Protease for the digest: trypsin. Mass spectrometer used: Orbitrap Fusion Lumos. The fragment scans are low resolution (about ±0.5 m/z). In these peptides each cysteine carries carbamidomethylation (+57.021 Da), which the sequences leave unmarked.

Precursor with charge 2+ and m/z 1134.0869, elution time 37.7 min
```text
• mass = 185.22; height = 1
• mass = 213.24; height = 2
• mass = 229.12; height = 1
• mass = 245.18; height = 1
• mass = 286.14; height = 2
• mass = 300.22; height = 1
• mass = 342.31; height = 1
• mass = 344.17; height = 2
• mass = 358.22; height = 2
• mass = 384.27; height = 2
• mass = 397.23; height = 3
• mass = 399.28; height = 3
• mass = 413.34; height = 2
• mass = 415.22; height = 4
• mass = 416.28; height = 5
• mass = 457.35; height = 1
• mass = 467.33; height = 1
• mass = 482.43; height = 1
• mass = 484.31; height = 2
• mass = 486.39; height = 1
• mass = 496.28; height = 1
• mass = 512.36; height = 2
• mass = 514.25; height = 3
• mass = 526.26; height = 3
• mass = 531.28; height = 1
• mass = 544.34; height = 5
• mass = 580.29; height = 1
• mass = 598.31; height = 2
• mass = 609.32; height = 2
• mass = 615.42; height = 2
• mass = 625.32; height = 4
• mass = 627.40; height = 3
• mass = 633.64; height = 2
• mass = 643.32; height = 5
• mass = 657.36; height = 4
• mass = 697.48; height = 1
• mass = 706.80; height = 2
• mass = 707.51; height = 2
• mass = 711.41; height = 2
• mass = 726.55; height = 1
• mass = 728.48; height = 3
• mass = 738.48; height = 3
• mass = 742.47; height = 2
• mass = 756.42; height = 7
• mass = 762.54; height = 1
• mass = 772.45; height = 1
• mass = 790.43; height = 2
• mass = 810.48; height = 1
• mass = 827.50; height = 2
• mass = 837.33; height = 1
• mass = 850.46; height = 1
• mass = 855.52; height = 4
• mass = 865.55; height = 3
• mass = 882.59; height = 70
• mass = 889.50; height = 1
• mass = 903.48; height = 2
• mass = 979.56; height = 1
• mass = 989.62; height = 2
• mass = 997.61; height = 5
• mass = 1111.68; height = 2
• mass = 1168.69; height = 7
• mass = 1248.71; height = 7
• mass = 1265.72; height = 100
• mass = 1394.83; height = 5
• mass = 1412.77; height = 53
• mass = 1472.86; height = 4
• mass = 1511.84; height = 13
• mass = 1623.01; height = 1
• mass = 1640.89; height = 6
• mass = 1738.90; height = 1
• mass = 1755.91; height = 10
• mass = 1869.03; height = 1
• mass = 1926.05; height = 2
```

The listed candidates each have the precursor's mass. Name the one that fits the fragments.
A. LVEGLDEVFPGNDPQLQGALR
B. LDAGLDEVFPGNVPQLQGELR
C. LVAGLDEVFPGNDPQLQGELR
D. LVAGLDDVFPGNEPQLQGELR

A fits best.

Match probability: 99%
Fragment ions: 185.22 -> a2, 213.24 -> b2, 416.28 -> y4, 484.31 -> a5, 512.36 -> b5, 526.26 -> y5-H2O, 544.34 -> y5, 627.40 -> b6, 633.64 -> y12^2, 657.36 -> y6, 728.48 -> a7, 738.48 -> b7-H2O, 756.42 -> b7, 855.52 -> b8, 865.55 -> y8-NH3, 882.59 -> y8, 997.61 -> y9, 1111.68 -> y10, 1168.69 -> y11, 1248.71 -> y12-NH3, 1265.72 -> y12, 1394.83 -> y13-H2O, 1412.77 -> y13, 1511.84 -> y14, 1640.89 -> y15, 1755.91 -> y16